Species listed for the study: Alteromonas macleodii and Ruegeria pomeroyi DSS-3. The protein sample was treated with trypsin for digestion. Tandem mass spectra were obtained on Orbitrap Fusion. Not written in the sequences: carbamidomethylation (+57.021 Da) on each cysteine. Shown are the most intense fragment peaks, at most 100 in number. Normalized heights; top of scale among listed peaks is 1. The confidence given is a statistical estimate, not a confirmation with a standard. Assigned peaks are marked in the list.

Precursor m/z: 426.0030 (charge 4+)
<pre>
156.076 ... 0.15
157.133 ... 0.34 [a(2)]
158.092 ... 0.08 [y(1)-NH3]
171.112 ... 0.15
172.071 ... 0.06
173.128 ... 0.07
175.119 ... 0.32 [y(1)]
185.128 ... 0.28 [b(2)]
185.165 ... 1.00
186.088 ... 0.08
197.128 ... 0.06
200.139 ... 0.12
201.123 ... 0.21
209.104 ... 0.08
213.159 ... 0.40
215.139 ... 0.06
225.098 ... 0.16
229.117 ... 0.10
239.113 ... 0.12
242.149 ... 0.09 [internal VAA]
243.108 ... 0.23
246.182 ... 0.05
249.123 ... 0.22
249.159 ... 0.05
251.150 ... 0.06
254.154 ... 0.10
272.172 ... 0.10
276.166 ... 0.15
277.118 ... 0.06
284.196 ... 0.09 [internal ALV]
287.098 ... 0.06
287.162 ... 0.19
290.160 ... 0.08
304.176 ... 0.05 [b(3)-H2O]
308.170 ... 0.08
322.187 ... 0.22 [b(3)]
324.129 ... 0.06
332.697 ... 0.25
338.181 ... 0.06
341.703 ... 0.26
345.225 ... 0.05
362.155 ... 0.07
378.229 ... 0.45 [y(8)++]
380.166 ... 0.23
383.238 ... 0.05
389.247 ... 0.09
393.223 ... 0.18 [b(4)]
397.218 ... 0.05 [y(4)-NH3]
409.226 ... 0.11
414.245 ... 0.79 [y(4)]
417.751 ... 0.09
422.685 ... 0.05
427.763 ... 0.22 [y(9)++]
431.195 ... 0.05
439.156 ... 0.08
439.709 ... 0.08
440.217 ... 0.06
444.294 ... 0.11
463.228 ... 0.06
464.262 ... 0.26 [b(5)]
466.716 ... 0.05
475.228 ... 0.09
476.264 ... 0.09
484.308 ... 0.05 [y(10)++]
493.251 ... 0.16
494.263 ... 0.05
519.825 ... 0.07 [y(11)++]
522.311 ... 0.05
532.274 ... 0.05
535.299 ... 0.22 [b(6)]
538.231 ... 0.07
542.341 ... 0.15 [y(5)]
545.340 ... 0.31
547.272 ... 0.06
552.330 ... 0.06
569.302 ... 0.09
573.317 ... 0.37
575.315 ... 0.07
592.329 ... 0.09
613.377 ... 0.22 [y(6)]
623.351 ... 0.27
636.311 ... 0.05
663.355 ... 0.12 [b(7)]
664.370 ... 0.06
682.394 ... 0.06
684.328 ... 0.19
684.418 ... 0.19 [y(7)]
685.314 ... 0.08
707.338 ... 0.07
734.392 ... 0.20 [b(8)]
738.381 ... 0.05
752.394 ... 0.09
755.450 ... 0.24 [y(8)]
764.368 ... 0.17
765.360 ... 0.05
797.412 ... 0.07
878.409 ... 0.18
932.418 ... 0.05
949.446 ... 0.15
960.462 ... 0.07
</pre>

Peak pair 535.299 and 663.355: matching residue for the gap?
The match is glutamine (Q): gap 128.056, residue mass 128.059.

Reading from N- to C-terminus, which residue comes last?
Arginine, written R.

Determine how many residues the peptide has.
The peptide is 18 residues long.

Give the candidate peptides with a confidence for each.
AIHAAAQALVAAAKPAAR 99%